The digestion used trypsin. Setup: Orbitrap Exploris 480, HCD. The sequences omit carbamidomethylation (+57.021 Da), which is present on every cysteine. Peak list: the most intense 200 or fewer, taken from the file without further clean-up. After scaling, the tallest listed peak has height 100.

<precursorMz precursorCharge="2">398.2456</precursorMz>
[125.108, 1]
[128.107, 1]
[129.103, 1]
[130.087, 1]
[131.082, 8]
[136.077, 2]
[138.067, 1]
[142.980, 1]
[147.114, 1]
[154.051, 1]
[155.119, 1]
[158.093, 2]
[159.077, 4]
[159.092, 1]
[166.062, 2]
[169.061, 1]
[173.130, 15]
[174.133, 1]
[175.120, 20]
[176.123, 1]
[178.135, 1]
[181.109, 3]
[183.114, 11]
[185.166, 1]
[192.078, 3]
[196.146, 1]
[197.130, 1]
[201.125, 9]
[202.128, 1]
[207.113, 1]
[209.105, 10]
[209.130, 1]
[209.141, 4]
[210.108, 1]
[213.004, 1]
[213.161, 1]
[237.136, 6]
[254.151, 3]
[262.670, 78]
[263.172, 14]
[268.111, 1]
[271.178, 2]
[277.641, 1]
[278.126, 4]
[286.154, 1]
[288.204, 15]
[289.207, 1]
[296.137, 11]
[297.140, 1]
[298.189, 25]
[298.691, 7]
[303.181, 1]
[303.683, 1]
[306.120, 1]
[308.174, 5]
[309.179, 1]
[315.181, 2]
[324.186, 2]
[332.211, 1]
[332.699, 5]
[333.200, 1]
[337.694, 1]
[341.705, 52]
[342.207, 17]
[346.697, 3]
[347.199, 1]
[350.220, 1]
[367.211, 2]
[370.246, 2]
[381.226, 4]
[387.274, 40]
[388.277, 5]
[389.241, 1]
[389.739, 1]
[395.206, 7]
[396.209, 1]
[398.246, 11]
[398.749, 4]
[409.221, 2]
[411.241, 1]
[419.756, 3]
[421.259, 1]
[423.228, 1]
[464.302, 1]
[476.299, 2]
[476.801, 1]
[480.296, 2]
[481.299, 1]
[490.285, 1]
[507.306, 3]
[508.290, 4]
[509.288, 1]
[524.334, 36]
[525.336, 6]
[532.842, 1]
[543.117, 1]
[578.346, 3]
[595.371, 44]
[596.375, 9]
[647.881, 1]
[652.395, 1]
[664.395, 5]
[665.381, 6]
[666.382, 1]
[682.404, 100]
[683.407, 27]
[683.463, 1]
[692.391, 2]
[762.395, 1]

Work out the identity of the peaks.
682.40 (y6+), 262.67 (y4++), 341.71 (y6++), 595.37 (y5+), 387.27 (y3+), 524.33 (y4+), 683.41 (y6+ isotope), 298.19 (y5++), 175.12 (y1+), 342.21 (y6++ isotope), 173.13 (a2+), 288.20 (y2+), 263.17 (y4++ isotope), 296.14 (SAH internal), 398.25 (precursor++), 183.11 (b2-H2O+), 209.11 (AH internal), 201.13 (b2+), 596.38 (y5+ isotope), 131.08 (SA-CO internal), 395.21 (SAHV internal), 298.69 (y5++ isotope), 525.34 (y4+ isotope), 665.38 (y6-NH3+), 237.14 (HV internal), 388.28 (y3+ isotope), 308.17 (AHV internal), 664.40 (y6-H2O+), 332.70 (y6-H2O++), 381.23 (a4+), 508.29 (b5+), 398.75 (precursor++ isotope), 278.13 (SAH-H2O internal), 159.08 (SA internal), 209.14 (HV-CO internal), 507.31 (y4-NH3+), 181.11 (AH-CO internal), 254.15 (b3-H2O+), 578.35 (y5-NH3+), 158.09 (y1-NH3+), 409.22 (b4+), 370.25 (y3-NH3+), 271.18 (y2-NH3+), 480.30 (a5+), 389.24 (precursor-H2O++), 289.21 (y2+ isotope), 396.21 (SAHV internal isotope), 333.20 (y6-H2O++ isotope), 309.18 (AHV internal isotope), 213.16 (VL internal), 185.17 (VL-CO internal), 202.13 (b2+ isotope), 421.26 (AHVL internal), 350.22 (HVL internal), 210.11 (AH internal isotope), 297.14 (SAH internal isotope), 481.30 (a5+ isotope), 666.38 (y6-NH3+ isotope), 176.12 (y1+ isotope), 174.13 (a2+ isotope), 509.29 (b5+ isotope), 490.29 (b5-H2O+)

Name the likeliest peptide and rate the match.
1. ISAHVLR: confident, 99%

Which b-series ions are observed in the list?
b2, b4 and b5.

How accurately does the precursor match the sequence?
Theory gives m/z 398.2454; the error is then +0.5 ppm.